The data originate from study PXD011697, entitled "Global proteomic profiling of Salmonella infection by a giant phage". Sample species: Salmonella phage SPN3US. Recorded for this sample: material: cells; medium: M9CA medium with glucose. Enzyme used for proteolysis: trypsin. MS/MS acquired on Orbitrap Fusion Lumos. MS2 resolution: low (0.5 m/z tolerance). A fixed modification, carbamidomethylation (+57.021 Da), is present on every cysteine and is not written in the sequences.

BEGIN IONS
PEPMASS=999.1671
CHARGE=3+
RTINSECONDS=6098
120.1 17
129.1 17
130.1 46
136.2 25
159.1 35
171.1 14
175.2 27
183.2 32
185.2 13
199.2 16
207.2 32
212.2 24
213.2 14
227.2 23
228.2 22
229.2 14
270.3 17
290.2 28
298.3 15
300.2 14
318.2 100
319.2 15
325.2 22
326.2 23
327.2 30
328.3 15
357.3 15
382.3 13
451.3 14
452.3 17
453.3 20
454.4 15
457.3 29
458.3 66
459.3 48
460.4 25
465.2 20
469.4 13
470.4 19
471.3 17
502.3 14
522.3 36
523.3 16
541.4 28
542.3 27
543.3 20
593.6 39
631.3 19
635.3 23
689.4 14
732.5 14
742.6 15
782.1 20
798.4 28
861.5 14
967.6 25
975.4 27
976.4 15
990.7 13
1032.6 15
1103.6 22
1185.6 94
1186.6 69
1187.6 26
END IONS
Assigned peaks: 318.2 -> b2 | 1185.6 -> y10 | 1186.6 -> y10 M+1 | 593.6 -> y10++ | 522.3 -> b4 | 159.1 -> immonium W | 290.2 -> a2 | 975.4 -> y8 | 175.2 -> y1 | 136.2 -> immonium Y | 635.3 -> b5 | 465.2 -> b3 | 631.3 -> y5 | 120.1 -> immonium F | 523.3 -> b4 M+1 | 976.4 -> y8 M+1 | 861.5 -> y7 | 300.2 -> b2-H2O | 502.3 -> y4 | 732.5 -> y6
Best match: (+26)-YQFGLFDKEGNWTVVPINETEVVER (prob. 90%)
Theoretical neutral mass: 2994.4763 Da; Intensity explained: 40%; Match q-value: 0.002; Measured neutral mass: 2994.479 Da; Order not shown by the fragments: Y1-Q2, F6-V15, P16-I17, V22-E24